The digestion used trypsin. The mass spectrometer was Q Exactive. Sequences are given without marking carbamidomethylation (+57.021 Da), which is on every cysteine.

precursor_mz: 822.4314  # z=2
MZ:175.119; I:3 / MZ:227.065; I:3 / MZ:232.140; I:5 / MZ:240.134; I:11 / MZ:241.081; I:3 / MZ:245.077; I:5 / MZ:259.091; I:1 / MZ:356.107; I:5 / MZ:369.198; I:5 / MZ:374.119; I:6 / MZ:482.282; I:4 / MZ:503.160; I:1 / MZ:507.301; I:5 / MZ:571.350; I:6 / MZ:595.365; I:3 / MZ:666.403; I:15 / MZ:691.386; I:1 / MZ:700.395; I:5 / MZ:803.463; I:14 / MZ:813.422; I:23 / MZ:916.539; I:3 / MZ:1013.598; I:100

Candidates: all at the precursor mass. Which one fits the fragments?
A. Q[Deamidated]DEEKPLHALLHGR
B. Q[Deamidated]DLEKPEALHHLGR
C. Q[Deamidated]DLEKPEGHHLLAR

Candidate A, Q[Deamidated]DEEKPLHALLHGR. Tally of matched b and y ions: 15 for A, 6 for B and 4 for C.

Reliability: 99%
Fragment annotation:
1013.598: y9
813.422: p-H2O++
666.403: y6
803.463: y7
571.350: y10++
374.119: b3
369.198: y3
700.395: y12++
232.140: y2
507.301: y9++
356.107: b3-H2O
245.077: b2
482.282: y4
175.119: y1
227.065: b2-H2O
595.365: y5
241.081: internal-EE-H2O
916.539: y8
259.091: internal-EE
503.160: b4
691.386: y12-H2O++